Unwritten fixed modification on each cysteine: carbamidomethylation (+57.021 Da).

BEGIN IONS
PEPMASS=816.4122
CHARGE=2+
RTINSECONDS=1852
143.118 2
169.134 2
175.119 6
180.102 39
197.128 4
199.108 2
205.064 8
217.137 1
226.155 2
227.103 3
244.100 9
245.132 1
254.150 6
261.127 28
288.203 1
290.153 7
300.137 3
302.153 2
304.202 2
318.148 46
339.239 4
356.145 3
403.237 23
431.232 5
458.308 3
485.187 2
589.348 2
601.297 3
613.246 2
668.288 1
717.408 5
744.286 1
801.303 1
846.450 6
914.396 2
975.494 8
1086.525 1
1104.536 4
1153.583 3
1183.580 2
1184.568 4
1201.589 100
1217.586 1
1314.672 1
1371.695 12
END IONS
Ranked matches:
- IM[Oxidation]GIPEEEQMGLLR (prob. 99%)
PTMs: oxidation on M2 | Monoisotopic mass: 1630.8059 Da | Backbone bonds with an ion: 11 of 13 | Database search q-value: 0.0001 | Organism: Homo sapiens | Precursor neutral mass: 1630.810 Da | Order taken from the database: I1-M2, G11-L12
Identified fragments:
175.119  y1
197.128  b2-CH4SO
199.108  internal PE-CO
205.064  internal M[Oxidation]G
227.103  internal PE
254.150  b3-CH4SO
261.127  b2
288.203  y2
290.153  a3
300.137  b3-H2O
302.153  internal MGL
318.148  b3
356.145  internal PEE
403.237  a4
431.232  b4
458.308  y4
485.187  internal PEEE
589.348  y5
601.297  y10++
613.246  internal PEEEQ
717.408  y6
744.286  internal PEEEQM
846.450  y7
975.494  y8
1086.525  y9-H2O
1104.536  y9
1183.580  y10-H2O
1184.568  y10-NH3
1201.589  y10
1314.672  y11
1371.695  y12

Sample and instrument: Sample species: Homo sapiens. Sample conditions: strain: MDA-MB-468; material: cell lysate; extract: anti-Flag immunopurification, on-bead digest. The protein sample was treated with trypsin for digestion. Fragmentation: HCD; instrument: Q Exactive Plus.